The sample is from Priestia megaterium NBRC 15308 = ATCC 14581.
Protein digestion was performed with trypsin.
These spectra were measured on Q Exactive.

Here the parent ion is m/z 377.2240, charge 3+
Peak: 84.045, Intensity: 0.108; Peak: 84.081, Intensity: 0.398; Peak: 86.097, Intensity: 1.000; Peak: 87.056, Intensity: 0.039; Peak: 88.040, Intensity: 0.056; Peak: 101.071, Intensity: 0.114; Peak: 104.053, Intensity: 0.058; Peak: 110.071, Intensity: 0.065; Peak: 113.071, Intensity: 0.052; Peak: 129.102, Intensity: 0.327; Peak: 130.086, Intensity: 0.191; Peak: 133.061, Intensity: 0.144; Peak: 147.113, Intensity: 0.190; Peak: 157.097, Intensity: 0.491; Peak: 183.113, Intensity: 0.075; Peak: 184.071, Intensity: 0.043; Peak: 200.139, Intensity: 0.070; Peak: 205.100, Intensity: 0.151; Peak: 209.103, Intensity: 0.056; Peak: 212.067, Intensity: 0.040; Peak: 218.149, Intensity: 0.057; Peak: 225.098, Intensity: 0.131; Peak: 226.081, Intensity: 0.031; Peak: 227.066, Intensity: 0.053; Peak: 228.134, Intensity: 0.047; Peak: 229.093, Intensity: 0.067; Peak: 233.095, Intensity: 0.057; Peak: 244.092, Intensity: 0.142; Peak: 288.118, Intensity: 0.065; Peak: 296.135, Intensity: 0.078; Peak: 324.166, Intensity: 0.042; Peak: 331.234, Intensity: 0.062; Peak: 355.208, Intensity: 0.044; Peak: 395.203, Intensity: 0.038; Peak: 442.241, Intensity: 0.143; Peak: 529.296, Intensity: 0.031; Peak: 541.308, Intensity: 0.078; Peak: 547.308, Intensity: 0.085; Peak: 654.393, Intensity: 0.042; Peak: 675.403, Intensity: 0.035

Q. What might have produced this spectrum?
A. LNNLKTDALK (98%)

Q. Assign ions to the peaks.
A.
- 84.08: imm. K-NH3
- 86.10: imm. L/I
- 87.06: imm. N
- 88.04: imm. D
- 129.10: y1-H2O
- 130.09: y1-NH3
- 147.11: y1
- 200.14: a2
- 228.13: b2
- 288.12: internal-TDA
- 324.17: b3-H2O
- 331.23: y3
- 529.30: y5-H2O
- 547.31: y5
- 675.40: y6
Another precursor seems to contribute: TMDQIVSHAK/3 at m/z 377.19, with y2 218.15, b2 233.10, y3 355.21, y4 442.24, y5 541.31, y6 654.39